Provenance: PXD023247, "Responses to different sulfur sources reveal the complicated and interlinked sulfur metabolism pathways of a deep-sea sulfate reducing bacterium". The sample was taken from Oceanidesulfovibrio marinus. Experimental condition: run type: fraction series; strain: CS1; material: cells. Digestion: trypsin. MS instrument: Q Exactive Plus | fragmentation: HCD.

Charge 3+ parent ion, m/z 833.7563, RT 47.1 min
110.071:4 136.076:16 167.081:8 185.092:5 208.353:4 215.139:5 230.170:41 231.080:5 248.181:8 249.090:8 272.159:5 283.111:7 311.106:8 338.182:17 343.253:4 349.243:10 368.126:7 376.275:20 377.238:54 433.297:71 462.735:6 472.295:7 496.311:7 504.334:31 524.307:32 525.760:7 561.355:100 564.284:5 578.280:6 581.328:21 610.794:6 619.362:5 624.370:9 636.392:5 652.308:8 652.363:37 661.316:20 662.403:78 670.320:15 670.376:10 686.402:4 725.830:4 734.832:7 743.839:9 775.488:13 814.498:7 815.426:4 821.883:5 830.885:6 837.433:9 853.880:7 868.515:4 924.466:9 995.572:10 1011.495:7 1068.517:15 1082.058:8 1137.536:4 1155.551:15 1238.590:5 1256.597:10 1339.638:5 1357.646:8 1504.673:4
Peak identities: y1 +K[TMT6plex] (376.275); y2 +G (433.297); y3 +A (504.334); y4 +G (561.355); y5 +T (662.403); y6 +L (775.488); y8 +YG (995.572); b1 +[TMT6plex]-L (343.253); b2 +E (472.295); b3 +F (619.362); b4 +W[Dioxidation] (837.433); b5 +S (924.466); b6 +S (1011.495); b7 +G (1068.517); b8 +S (1155.551); b9 +T (1256.597); b10 +T (1357.646); b11 +M[Oxidation] (1504.673); y7-H2O (814.498); b8-H2O (1137.536); b9-H2O (1238.590); b10-H2O (1339.638); internal LT (215.139); internal TM[Oxidation]-H2O (231.080); internal TM[Oxidation] (249.090); internal GLT (272.159); internal M[Oxidation]Y-CO (283.111); internal M[Oxidation]Y (311.106); internal M[Oxidation]YG (368.126); Y immonium (136.076); whole tag (230.170)
Candidate sequences:
1. [TMT6plex]-LEFW[Dioxidation]SSGSTTM[Oxidation]YGLTGAGK[TMT6plex] (confidence 0.90)
Modified residues: a TMT 6/10/11-plex tag on the N-terminus, dioxidation on W4, oxidation on M11 and a TMT 6/10/11-plex tag on K19
Formula: C105[13C]8H173N23[15N]2O36S
Monoisotopic mass: 2498.2405 Da
Error: +2.6 ppm
Explained intensity: 60%
Cleavages seen: 17 of 18
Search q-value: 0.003
Protein: Dissimilatory sulfite reductase-asociated protein DsvD (DQK91_03405, A0A6P1ZJF5)
Protein positions: 51-69
Taxon: Oceanidesulfovibrio marinus
Neutral mass: 2498.247 Da
Order taken from the database: Y12-G13